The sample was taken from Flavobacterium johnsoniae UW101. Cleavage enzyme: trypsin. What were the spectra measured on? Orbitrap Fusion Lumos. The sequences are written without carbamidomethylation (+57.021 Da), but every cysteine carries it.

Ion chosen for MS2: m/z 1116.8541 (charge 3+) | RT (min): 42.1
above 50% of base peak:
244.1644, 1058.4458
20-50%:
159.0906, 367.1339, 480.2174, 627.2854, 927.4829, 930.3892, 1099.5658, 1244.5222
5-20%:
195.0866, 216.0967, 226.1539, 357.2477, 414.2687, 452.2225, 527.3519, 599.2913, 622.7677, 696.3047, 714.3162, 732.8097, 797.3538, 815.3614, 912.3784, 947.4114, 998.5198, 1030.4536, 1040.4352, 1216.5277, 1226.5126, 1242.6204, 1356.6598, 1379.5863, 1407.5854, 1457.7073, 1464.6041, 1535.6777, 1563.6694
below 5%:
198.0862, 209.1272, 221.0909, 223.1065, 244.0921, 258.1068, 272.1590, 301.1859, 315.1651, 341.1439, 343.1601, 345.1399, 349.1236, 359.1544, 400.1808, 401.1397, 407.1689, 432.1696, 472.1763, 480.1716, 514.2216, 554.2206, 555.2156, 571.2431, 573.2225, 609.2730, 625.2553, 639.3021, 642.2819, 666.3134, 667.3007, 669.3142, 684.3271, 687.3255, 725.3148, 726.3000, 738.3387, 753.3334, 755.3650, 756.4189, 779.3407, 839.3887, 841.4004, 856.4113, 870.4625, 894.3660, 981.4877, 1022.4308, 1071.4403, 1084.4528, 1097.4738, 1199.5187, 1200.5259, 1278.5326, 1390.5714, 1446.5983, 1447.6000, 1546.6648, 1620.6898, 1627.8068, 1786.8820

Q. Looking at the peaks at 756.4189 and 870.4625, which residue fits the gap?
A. Between the peaks lies a gap of 114.0436, matching asparagine (N), for which the residue mass is 114.0429.

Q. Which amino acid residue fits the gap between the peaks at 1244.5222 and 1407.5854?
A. A difference of 163.0632 is observed; it matches tyrosine (Y), residue mass 163.0633.

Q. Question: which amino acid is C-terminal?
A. Lysine (K).

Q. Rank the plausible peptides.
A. HGGDIFSTDQWYGVGTGLTNE[+14.0157]TAGNNDLGIPK
Probability correct: 90%

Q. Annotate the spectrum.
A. imm(W) (159.09), b(2) (195.09), int(TN-18) (198.09), int(TN) (216.10), int(YG) (221.09), y(2)-18 (226.15), int(DQ) (244.09), y(2) (244.16), int(NE[+14.0157]) (258.11), int(TGL) (272.16), int(GVGT) (315.17), int(TNE[+14.0157]-18) (341.14), int(NDL) (343.16), int(TDQ) (345.14), b(4)-18 (349.12), y(3) (357.25), int(TNE[+14.0157]) (359.15), b(4) (367.13), int(NDLG) (400.18), int(GNND) (401.14), int(WYG) (407.17), y(4) (414.27), int(STDQ) (432.17), a(5) (452.22), b(5) (480.22), y(5) (527.35), a(6) (599.29), b(6)-18 (609.27), b(11)^2 (622.77), b(6) (627.29), b(7)-18 (696.30), b(7) (714.32), b(13)^2 (732.81), y(7) (756.42), b(8)-18 (797.35), b(8) (815.36), y(8) (870.46), b(9)-18 (912.38), y(9) (927.48), b(9) (930.39), y(10)-17 (981.49), y(10) (998.52), a(10) (1030.45), b(10)-18 (1040.44), b(10) (1058.45), y(11) (1099.57), a(11) (1216.53), b(11)-18 (1226.51), y(12) (1242.62), b(11) (1244.52), y(13) (1356.66), a(12) (1379.59), b(12)-17 (1390.57), b(12) (1407.59), b(13)-18 (1446.60), b(13)-18+i (1447.60), y(14) (1457.71), b(13) (1464.60), a(14) (1535.68), b(14) (1563.67), b(15) (1620.69), y(16) (1627.81)